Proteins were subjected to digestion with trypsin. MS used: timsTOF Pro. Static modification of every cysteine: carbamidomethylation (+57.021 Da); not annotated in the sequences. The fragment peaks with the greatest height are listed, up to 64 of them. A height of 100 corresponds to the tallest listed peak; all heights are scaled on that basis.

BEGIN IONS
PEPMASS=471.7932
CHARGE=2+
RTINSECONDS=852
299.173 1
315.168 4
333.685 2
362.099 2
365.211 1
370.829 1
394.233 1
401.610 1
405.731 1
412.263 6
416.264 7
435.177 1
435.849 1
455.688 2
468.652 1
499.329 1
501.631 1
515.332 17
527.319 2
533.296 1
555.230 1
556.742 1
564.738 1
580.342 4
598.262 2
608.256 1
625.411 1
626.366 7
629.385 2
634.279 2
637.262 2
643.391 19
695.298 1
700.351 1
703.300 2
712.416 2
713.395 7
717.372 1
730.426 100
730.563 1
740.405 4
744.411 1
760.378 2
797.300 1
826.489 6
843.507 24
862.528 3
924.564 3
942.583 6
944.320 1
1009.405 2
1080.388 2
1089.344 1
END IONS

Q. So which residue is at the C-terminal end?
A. The residue is arginine (R).

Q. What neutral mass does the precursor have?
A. By the relation M = (m/z − 1.00728) × 2, M is 941.572 Da.

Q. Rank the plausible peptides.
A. VLSQVIQR (firm, 99%)

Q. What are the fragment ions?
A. int. SQV 315.17, y(3) 416.26, a(5) 499.33, y(4) 515.33, b(5) 527.32, y(5)-NH3 626.37, y(5) 643.39, y(6)-H2O 712.42, y(6)-NH3 713.40, y(6) 730.43, y(7)-NH3 826.49, y(7) 843.51, parent 942.58

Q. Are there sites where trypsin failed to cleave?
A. Missed cleavages: none.